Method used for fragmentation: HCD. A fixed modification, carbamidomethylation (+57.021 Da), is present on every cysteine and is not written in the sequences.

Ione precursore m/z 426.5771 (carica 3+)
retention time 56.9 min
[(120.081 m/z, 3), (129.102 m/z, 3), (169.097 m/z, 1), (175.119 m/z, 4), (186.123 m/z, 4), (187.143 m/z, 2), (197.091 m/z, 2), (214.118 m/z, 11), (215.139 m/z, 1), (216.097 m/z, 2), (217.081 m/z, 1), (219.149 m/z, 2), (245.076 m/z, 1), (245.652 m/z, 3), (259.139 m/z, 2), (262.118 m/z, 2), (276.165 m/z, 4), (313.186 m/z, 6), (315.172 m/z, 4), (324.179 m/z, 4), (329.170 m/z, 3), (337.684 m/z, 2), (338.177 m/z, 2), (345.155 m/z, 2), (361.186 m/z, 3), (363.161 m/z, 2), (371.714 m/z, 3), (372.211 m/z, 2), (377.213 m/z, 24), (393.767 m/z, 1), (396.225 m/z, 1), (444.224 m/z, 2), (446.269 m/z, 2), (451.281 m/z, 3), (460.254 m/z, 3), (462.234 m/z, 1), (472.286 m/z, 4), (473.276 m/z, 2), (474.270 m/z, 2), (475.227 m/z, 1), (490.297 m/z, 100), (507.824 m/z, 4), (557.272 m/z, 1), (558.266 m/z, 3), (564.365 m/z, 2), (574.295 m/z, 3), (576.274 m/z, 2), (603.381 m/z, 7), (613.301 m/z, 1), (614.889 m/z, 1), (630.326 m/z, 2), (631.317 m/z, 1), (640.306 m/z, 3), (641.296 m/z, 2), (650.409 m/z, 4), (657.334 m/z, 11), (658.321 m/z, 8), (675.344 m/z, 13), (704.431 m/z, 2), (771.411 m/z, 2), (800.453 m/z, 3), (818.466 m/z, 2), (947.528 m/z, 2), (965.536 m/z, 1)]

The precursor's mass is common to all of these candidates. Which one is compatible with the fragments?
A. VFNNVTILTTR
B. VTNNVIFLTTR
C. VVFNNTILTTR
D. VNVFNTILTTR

Select D (VNVFNTILTTR). b and y ion matches: 11 for A, 6 for B, 11 for C and 14 for D.

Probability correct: 99%
Matched peaks: imm. F 120.081, y1 175.119, a2 186.123, internal TI-CO 187.143, b2-NH3 197.091, b2 214.118, internal TI 215.139, internal NT 216.097, y4++ 245.652, y2-NH3 259.139, internal FN 262.118, y2 276.165, b3 313.186, internal NVF 361.186, y3 377.213, b4 460.254, internal VFNT 462.234, y4-H2O 472.286, y8-H2O++ 474.270, internal NVFN 475.227, y4 490.297, b5-NH3 557.272, b5 574.295, y5 603.381, b6-H2O 657.334, b6-NH3 658.321, b6 675.344, y6 704.431, y7-H2O 800.453, y7 818.466, y8-H2O 947.528, y8 965.536